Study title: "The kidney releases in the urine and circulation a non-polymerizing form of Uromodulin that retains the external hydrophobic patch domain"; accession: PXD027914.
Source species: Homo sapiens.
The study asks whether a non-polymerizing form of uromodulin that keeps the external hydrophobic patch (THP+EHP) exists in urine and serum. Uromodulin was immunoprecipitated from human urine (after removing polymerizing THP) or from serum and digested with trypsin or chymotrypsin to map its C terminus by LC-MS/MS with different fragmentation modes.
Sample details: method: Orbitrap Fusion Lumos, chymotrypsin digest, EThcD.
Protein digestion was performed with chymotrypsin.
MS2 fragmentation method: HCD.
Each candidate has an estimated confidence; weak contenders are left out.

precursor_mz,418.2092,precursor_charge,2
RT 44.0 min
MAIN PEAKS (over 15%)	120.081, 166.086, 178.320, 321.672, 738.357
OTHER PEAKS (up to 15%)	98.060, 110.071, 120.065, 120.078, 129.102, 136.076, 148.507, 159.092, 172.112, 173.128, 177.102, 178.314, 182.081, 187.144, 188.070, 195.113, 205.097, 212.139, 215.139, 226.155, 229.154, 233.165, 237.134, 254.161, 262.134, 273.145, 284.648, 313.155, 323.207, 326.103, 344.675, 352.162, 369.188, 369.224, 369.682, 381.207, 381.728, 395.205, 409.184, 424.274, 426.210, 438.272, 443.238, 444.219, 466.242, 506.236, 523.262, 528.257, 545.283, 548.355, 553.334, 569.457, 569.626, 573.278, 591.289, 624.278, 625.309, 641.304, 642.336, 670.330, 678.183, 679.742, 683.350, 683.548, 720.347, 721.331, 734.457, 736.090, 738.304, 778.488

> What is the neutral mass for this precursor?
834.404 Da, where the mass equals 2 times (m/z − 1.00728).

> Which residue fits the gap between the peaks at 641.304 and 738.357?
Gap of 97.053 observed, consistent with residue mass 97.053 for proline (P).

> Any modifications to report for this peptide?
Nope.

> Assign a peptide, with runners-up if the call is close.
PPRDGFF - very high

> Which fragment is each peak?
y6 738.36
Imm-F 120.08
y1 166.09
a6 642.34
int. PRDGF 573.28
b6 670.33
b5 523.26
int. PR 254.16
y5 641.30
int. GF 205.10
y6-NH3 721.33
y5-NH3 624.28
int. PRD 369.19
int. PRDG 426.21
y6-H2O 720.35
y6++ 369.68
b5-NH3 506.24
y2 313.16
b2-H2O 177.10
b4 466.24
b5++ 262.13
b2 195.11